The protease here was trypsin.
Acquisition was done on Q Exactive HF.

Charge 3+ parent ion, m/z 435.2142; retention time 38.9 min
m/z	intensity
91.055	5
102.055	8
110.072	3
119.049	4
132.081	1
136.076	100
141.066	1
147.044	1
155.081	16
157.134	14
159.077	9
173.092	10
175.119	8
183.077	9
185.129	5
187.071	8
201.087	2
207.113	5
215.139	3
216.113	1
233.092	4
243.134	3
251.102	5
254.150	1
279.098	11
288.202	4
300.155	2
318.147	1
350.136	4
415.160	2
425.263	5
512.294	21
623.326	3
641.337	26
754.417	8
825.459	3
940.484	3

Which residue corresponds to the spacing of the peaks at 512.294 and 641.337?
The gap is 129.043, which matches glutamate (E), residue mass 129.043.

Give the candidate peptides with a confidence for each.
EAYDALESHLR
Conf.: confident

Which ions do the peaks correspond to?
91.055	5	unknown
102.055	8	a1
110.072	3	H immonium
119.049	4	unknown
132.081	1	unknown
136.076	100	Y immonium
141.066	1	unknown
147.044	1	unknown
155.081	16	unknown
157.134	14	int AL-CO
159.077	9	int DA-CO
173.092	10	a2
175.119	8	y1
183.077	9	b2-H2O
185.129	5	int AL
187.071	8	int DA
201.087	2	b2
207.113	5	unknown
215.139	3	int LE-CO
216.113	1	unknown
233.092	4	unknown
243.134	3	int LE
251.102	5	int YD-CO
254.150	1	unknown
279.098	11	int YD
288.202	4	y2
300.155	2	int DAL
318.147	1	unknown
350.136	4	int AYD
415.160	2	unknown
425.263	5	y3
512.294	21	y4
623.326	3	y5-H2O
641.337	26	y5
754.417	8	y6
825.459	3	y7
940.484	3	y8

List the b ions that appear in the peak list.
b2.